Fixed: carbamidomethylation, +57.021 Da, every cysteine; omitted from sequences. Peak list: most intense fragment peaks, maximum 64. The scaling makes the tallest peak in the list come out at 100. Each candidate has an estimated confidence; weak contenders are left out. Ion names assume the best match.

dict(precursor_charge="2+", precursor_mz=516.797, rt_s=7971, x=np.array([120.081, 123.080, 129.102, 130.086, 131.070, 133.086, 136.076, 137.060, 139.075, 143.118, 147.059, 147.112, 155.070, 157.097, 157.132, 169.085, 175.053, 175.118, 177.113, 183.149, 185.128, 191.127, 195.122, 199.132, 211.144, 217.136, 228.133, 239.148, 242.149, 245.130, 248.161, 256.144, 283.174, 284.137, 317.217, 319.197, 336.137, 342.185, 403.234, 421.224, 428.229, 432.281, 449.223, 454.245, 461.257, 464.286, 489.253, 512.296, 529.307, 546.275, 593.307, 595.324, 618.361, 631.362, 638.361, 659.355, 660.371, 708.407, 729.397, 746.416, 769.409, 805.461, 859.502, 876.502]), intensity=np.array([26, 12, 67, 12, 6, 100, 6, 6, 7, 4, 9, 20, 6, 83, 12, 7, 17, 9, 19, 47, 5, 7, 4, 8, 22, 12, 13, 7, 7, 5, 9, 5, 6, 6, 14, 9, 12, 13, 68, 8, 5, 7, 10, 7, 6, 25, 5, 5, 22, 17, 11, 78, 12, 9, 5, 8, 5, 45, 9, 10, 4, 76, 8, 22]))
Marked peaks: 147.112 (y_1 +K), 317.217 (y_3 +GI), 464.286 (y_4 +F), 595.324 (y_5 +M), 708.407 (y_6 +I), 805.461 (y_7 +P), 403.234 (y_7^2), 876.502 (y_8 +A), 157.097 (b_1 +[+43.0058]-L), 228.133 (b_2 +A), 130.086 (y_1-17), 129.102 (a_1), 183.149 (internal PI-28), 211.144 (internal PI), 217.136 (internal IM-28), 245.130 (internal IM), 336.137 (internal MFG), 342.185 (internal PIM), 449.223 (internal IMFG), 489.253 (internal PIMF), 546.275 (internal PIMFG), 659.355 (internal PIMFGI), 120.081 (imm(F))
Possible identities:
#1 [+43.0058]-LAPIMFGIK (99%)
Modifications: carbamylation on the N-terminus; Elemental formula: C49H81N11O11S; Theoretical neutral mass: 1031.5838 Da; Matched intensity: 62%; Protein's organism: Homo sapiens; Observed mass: 1031.579 Da

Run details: Sample source (organism): Homo sapiens. The digest was prepared with trypsin. These are HCD spectra.